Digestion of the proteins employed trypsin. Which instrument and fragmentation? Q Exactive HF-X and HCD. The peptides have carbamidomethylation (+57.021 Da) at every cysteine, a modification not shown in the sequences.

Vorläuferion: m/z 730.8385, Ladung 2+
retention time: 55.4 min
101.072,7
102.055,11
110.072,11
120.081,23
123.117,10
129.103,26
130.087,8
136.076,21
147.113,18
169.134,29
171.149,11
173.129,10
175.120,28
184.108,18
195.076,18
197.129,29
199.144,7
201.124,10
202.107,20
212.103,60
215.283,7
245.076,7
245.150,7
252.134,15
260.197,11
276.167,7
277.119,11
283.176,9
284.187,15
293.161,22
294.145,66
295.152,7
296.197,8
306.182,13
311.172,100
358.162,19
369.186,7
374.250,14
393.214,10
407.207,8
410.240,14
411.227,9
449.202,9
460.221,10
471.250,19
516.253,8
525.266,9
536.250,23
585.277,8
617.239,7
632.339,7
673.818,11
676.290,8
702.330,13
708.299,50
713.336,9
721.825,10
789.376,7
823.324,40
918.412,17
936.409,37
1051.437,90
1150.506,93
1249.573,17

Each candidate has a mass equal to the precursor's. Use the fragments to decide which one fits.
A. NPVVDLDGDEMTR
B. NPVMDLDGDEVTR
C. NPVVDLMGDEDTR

Best fit: A

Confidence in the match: 99%
Marked peaks: 175.12 -> y1, 276.17 -> y2, 407.21 -> y3, 536.25 -> y4, 708.30 -> y6, 823.32 -> y7, 936.41 -> y8, 1051.44 -> y9, 1150.51 -> y10, 1249.57 -> y11, 673.82 -> y12^2, 212.10 -> b2, 311.17 -> b3, 410.24 -> b4, 525.27 -> b5, 195.08 -> b2-NH3, 293.16 -> b3-H2O, 294.15 -> b3-NH3, 393.21 -> b4-NH3, 184.11 -> a2, 283.18 -> a3, 169.13 -> int(PV-CO), 171.15 -> int(VV-CO), 197.13 -> int(PV), 199.14 -> int(VV), 245.08 -> int(DE), 296.20 -> int(PVV), 411.23 -> int(PVVD), 102.06 -> imm. E